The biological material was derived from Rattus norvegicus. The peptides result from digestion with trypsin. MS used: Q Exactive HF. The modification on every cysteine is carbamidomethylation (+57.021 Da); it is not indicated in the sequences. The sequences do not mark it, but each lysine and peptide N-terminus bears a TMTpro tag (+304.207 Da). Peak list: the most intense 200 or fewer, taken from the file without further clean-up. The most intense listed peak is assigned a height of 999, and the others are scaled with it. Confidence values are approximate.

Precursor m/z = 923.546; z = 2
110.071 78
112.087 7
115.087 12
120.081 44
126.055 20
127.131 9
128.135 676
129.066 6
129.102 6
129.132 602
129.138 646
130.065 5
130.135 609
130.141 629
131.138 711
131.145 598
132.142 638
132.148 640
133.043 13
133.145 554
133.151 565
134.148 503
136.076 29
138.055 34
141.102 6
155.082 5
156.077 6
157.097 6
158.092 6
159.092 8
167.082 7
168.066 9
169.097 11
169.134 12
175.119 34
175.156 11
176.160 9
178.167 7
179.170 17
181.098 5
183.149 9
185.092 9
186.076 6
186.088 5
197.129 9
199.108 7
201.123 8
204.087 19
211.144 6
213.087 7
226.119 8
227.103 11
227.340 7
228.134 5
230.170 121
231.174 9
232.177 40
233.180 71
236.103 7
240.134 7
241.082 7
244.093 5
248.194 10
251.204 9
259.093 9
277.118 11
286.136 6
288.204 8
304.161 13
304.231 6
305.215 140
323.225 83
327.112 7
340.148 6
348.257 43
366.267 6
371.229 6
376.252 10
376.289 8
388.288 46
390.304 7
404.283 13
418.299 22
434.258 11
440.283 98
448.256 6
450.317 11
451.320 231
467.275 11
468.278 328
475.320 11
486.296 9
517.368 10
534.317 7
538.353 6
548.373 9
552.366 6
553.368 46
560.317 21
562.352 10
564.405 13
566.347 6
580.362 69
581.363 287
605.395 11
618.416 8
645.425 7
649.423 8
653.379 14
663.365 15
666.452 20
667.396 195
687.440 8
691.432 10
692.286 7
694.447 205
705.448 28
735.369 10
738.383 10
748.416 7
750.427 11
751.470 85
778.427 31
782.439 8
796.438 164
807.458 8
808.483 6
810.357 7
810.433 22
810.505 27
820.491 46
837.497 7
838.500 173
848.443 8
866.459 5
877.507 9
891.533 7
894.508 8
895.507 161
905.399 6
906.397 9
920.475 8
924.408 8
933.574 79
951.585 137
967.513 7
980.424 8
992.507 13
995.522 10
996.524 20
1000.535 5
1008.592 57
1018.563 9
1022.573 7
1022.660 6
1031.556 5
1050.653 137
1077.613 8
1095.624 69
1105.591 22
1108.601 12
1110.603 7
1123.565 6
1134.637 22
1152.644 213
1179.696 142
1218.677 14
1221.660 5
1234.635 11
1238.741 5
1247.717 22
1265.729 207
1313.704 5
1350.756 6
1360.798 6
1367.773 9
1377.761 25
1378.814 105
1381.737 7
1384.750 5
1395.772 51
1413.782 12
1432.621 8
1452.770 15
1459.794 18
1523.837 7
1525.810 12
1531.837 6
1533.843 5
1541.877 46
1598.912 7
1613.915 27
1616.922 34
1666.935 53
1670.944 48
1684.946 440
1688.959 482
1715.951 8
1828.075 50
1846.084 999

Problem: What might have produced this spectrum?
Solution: YILGSIVESEK (99%)

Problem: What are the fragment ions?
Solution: 127.131 is tag reporter, 128.135 is tag reporter, 129.132 is tag reporter, 129.138 is tag reporter, 130.135 is tag reporter, 130.141 is tag reporter, 131.138 is tag reporter, 131.145 is tag reporter, 132.142 is tag reporter, 132.148 is tag reporter, 133.145 is tag reporter, 133.151 is tag reporter, 134.148 is tag reporter, 136.076 is imm Y, 201.123 is SI internal, 305.215 is tag ion, 371.229 is ILGS internal, 440.283 is a1, 448.256 is y5^2, 451.320 is y1, 468.278 is b1, 553.368 is a2, 562.352 is y2-18, 580.362 is y2, 581.363 is b2, 666.452 is a3, 667.396 is y3, 694.447 is b3, 751.470 is b4, 778.427 is y4-18, 796.438 is y4, 810.505 is a5, 820.491 is b5-18, 838.500 is b5, 895.507 is y5, 933.574 is b6-18, 951.585 is b6, 1008.592 is y6, 1022.660 is a7, 1050.653 is b7, 1077.613 is y7-18, 1095.624 is y7, 1134.637 is y8-18, 1152.644 is y8, 1179.696 is b8, 1247.717 is y9-18, 1265.729 is y9, 1360.798 is y10-18, 1367.773 is a10, 1377.761 is b10-18, 1378.814 is y10, 1395.772 is b10, 1846.084 is prec
Probably co-isolated: LVTSPCCIVTSTYGWTANM[Oxidation]ER, 3+, precursor 922.78. Ions: 175.119 is y1, 304.161 is y2, 517.368 is b2, 618.416 is b3, 705.448 is b4, 980.424 is y8, 1432.621 is y12